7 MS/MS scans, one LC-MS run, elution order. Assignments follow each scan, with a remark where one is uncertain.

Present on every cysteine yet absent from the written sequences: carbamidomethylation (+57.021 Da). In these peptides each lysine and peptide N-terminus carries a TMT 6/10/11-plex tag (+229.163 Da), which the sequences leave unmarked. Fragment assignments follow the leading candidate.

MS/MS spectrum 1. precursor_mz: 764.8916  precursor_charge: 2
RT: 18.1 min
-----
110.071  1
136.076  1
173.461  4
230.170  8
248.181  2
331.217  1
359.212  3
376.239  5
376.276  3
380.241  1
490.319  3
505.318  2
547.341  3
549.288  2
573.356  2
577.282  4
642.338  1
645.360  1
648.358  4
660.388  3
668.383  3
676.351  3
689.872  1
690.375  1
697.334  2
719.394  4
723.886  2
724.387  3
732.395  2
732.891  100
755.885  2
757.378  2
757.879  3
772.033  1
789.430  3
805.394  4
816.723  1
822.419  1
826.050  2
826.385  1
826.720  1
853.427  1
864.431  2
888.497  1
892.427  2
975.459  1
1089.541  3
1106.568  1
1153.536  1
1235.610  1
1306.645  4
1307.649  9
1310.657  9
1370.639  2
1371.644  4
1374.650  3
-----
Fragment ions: {"230.170": "whole tag", "331.217": "a1+", "359.212": "b1+", "376.276": "y1+", "490.319": "y3+", "549.288": "a2+", "573.356": "y4-CH4SO+", "577.282": "b2+", "648.358": "a3+", "660.388": "y5-CH4SO+", "676.351": "b3+", "724.387": "y5+", "732.891": "parent-CH4SO++", "755.885": "parent-H2O++", "789.430": "y6-CH4SO+", "805.394": "b4+", "853.427": "y6+", "864.431": "a5+", "888.497": "y7-CH4SO+", "892.427": "b5+", "975.459": "b6-CH4SO+", "1106.568": "y8-CH4SO+", "1153.536": "y8-NH3+"}
Suggested sequence: EW(+31.99)VESM(+15.99)GGK
Match confidence: about even

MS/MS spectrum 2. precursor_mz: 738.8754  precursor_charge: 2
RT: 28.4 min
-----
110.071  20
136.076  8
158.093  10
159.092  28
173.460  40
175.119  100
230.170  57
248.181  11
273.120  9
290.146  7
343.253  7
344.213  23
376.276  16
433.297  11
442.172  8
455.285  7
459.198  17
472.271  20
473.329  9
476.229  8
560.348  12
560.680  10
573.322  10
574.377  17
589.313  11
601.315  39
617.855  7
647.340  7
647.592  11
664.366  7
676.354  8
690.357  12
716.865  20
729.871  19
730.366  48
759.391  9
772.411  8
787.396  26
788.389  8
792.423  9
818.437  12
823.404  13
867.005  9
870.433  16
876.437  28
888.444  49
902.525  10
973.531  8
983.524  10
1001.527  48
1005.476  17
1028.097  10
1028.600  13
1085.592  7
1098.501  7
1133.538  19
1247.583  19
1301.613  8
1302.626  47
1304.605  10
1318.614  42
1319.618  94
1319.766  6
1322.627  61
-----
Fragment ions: {"158.093": "y1-NH3+", "159.092": "imm(W)", "175.119": "y1+", "230.170": "whole tag", "273.120": "y2-NH3+", "290.146": "y2+", "344.213": "b1+", "459.198": "y3-NH3+", "472.271": "b2+", "476.229": "y3+", "573.322": "a3+", "589.313": "y4+", "601.315": "b3+", "690.357": "y5+", "729.871": "parent-H2O++", "730.366": "parent-NH3++", "787.396": "b4+", "870.433": "b5-H2O+", "876.437": "y6+", "888.444": "b5+", "973.531": "a6+", "983.524": "b6-H2O+", "1001.527": "b6+", "1005.476": "y7+", "1133.538": "y8+", "1302.626": "b8+"}
Suggested sequence: NQEWTLWDR
Match confidence: almost certain
Formula: C64[13C]4H98N17[15N]O19
Precursor mass error: +0.2 ppm
Cleavages seen: 8 of 8
Residues the ladder does not order: none

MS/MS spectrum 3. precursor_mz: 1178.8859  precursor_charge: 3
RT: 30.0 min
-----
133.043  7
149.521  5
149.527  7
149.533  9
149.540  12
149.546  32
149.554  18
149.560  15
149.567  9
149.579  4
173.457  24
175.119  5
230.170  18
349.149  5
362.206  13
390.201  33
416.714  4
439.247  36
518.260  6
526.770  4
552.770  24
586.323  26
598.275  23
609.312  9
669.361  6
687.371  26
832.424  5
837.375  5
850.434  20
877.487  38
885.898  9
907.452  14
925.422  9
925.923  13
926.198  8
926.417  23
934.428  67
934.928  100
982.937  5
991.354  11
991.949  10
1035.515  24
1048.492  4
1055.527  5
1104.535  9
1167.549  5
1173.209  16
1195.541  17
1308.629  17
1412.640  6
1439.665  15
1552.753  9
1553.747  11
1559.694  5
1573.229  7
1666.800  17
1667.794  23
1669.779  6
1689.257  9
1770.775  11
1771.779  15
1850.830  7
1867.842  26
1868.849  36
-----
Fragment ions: {"133.043": "imm(C(cam))", "175.119": "y1+", "230.170": "whole tag", "349.149": "int(YGQ)", "362.206": "a1+", "390.201": "b1+", "439.247": "y5++", "518.260": "int(PVTYG)", "586.323": "b3+", "669.361": "b4-H2O+", "687.371": "b4+", "832.424": "b5-H2O+", "837.375": "y11++", "850.434": "b5+", "877.487": "y5+", "885.898": "y12++", "907.452": "b6+", "925.422": "y13-H2O++", "925.923": "y13-NH3++", "926.417": "y13-NH3++ isotope", "934.428": "y13++", "934.928": "y13++ isotope", "982.937": "y14-NH3++", "1035.515": "b7+", "1167.549": "a8+", "1195.541": "b8+", "1308.629": "b9+", "1412.640": "y9+", "1439.665": "b10+", "1552.753": "b11+", "1553.747": "b11+ isotope", "1559.694": "y10+", "1666.800": "b12+", "1667.794": "b12+ isotope", "1770.775": "y12+", "1771.779": "y12+ isotope", "1850.830": "y13-NH3+", "1867.842": "y13+", "1868.849": "y13+ isotope"}
Suggested sequence: CPVTYGQCLMLNPPNFCEMDGQCKR with an M+1 precursor
Match confidence: more likely than not
Other candidates: CPVTYGQCLMLN(+0.98)PPNFCEMDGQCKR, less likely
Either deamidation, or the instrument picked a heavier isotope.

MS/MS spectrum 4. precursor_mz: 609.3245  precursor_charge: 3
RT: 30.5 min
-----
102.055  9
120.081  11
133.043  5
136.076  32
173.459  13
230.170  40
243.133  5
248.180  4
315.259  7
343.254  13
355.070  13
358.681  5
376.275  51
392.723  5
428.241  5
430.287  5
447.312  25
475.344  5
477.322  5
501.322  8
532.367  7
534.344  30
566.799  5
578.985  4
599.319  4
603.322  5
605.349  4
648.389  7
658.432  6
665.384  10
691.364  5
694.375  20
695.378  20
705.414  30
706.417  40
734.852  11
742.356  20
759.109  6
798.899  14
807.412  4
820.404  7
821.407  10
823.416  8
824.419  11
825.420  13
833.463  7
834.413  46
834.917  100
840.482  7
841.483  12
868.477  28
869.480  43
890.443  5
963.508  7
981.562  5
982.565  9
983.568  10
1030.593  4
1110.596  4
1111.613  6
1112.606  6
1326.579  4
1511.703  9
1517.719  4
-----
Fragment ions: {"120.081": "imm(F)", "133.043": "imm(C(cam))", "136.076": "imm(Y)", "230.170": "whole tag", "315.259": "a1+", "343.254": "b1+", "376.275": "y1+", "430.287": "b2+", "447.312": "y2+", "501.322": "b3+", "534.344": "y3+", "603.322": "parent-H2O+++", "648.389": "b4+", "694.375": "y4+", "705.414": "b5+", "742.356": "y11++", "840.482": "a6+", "868.477": "b6+", "981.562": "b7+"}
Suggested sequence: ISAFGYLECSAK, carrying a sodium ion in place of a proton (+21.982 Da) at an undetermined site
Match confidence: highly likely

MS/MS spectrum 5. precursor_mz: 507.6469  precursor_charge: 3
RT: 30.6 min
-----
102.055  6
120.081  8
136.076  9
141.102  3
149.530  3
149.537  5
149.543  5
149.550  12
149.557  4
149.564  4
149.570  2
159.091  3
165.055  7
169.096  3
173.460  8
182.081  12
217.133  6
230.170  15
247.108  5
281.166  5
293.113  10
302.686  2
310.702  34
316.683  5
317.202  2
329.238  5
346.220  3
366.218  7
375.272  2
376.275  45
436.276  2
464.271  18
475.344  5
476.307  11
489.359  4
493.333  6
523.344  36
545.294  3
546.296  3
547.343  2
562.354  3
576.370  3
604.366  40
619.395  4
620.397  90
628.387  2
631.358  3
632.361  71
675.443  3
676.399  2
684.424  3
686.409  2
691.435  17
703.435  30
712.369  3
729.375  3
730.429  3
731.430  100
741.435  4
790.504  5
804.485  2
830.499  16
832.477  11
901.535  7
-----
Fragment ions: {"120.081": "imm(F)", "141.102": "int(PA-CO)", "169.096": "int(PA)", "230.170": "whole tag", "310.702": "y3++", "317.202": "b1+", "346.220": "y4++", "376.275": "y1+", "436.276": "a2+", "464.271": "b2+", "523.344": "y2+", "604.366": "a4+", "620.397": "y3+", "632.361": "b4+", "691.435": "y4+", "703.435": "a5+", "731.430": "b5+", "790.504": "y5+", "830.499": "b6+", "901.535": "b7+"}
Suggested sequence: SFPAVVAPFK
Match confidence: almost certain
Formula: C69[13C]8H119N13[15N]2O16
Precursor mass error: +1.3 ppm
Cleavages seen: 8 of 9
Residues the ladder does not order: P3-A4

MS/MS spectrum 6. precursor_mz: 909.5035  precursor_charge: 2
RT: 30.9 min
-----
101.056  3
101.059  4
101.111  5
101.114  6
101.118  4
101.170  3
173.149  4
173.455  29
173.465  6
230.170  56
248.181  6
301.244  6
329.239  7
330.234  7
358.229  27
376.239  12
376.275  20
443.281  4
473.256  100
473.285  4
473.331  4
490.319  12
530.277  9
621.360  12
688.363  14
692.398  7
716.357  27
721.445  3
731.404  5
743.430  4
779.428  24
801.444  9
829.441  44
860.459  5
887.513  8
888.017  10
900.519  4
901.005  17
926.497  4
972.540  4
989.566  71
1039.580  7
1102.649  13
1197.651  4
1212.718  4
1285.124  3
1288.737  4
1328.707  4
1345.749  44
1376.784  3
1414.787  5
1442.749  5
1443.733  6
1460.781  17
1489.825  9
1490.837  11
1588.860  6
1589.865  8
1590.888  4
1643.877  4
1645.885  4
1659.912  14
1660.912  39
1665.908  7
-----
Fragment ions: {"230.170": "whole tag", "330.234": "a1+", "358.229": "b1+", "376.275": "y1+", "473.256": "b2+", "490.319": "y2+", "530.277": "b3+", "621.360": "y3+", "688.363": "a4+", "692.398": "y4+", "716.357": "b4+", "779.428": "y5+", "801.444": "a5+", "829.441": "b5+", "926.497": "b6+", "972.540": "y7-NH3+", "989.566": "y7+", "1039.580": "b7+", "1102.649": "y8+", "1197.651": "b9+", "1288.737": "y9+", "1345.749": "y10+", "1460.781": "y11+"}
Suggested sequence: QN(+0.98)GWLPISAMNK
Match confidence: almost certain
Formula: C76[13C]8H134N18[15N]2O22S
Precursor mass error: +0.7 ppm
Cleavages seen: 11 of 11
Residues the ladder does not order: none

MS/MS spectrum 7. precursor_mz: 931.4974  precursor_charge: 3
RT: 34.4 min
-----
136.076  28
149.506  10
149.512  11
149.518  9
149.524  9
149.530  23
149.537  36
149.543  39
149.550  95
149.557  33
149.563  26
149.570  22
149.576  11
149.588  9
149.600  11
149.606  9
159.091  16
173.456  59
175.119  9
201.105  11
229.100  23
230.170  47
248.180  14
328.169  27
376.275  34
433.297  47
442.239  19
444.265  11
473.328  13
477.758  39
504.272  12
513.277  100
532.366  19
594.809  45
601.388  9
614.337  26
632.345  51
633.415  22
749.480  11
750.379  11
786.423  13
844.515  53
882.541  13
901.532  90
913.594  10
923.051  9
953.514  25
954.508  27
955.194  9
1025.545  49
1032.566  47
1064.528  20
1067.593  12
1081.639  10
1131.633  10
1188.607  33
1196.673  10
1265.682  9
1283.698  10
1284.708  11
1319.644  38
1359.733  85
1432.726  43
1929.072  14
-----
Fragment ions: {"136.076": "imm(Y)", "201.105": "int(PM-CO)", "229.100": "int(PM)", "230.170": "whole tag", "328.169": "int(PMV)", "376.275": "y1+", "433.297": "y2+", "444.265": "b2+", "532.366": "y3+", "614.337": "b4-H2O+", "632.345": "b4+", "633.415": "y4+", "786.423": "b6+", "844.515": "y6+", "901.532": "y7+", "954.508": "b8+", "1025.545": "b9+", "1032.566": "y8+", "1131.633": "y9+", "1188.607": "b10+", "1319.644": "b11+", "1359.733": "y11+", "1432.726": "b12+"}
Suggested sequence: VDSTPGPAAYMLPMVMGPNTVGK with an M+1 precursor
Match confidence: almost certain
Formula: C118[13C]8H205N27[15N]2O35S3
Cleavages seen: 16 of 22
Residues the ladder does not order: V1-D2, S3-T4, P5-G6, P7-A8, P13-M14, P18-N19

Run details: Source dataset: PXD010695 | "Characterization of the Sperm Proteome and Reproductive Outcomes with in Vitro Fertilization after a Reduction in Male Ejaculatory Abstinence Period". The biological material was derived from Homo sapiens. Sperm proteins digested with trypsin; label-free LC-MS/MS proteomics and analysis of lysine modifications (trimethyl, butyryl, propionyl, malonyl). Conditions of this sample: material: sperm from semen; clinical group: normal. Digestion was done with trypsin. Spectra from Orbitrap Fusion, fragmentation method HCD.